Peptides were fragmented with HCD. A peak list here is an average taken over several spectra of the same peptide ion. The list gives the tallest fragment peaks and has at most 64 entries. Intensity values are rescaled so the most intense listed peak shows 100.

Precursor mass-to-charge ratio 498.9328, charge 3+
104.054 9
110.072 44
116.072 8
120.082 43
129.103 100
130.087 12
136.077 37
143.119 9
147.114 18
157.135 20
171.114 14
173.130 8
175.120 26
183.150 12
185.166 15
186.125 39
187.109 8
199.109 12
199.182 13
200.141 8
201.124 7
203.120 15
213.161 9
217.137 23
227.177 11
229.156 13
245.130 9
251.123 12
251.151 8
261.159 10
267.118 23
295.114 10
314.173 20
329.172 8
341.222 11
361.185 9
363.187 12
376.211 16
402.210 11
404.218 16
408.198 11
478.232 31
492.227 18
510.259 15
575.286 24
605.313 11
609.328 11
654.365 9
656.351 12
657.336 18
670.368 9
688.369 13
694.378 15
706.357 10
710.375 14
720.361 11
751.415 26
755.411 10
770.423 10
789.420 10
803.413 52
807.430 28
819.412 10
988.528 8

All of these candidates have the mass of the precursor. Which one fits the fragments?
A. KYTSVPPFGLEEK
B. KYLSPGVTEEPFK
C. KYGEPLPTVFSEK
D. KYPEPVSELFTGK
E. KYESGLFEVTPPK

Selected: C, KYGEPLPTVFSEK. Matched b and y ions by option: 3 for A, 1 for B, 10 for C, 2 for D and 4 for E.

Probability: 0.99
Fragment ions: 129.10 is y1-H2O, 120.08 is immonium F, 136.08 is immonium Y, 478.23 is b4, 807.43 is y7, 575.29 is b5, 147.11 is y1, 404.22 is y7 2+, 510.26 is y4, 710.38 is y6, 688.37 is b6, 363.19 is y3, 130.09 is y1-NH3, 609.33 is y5, 789.42 is y7-H2O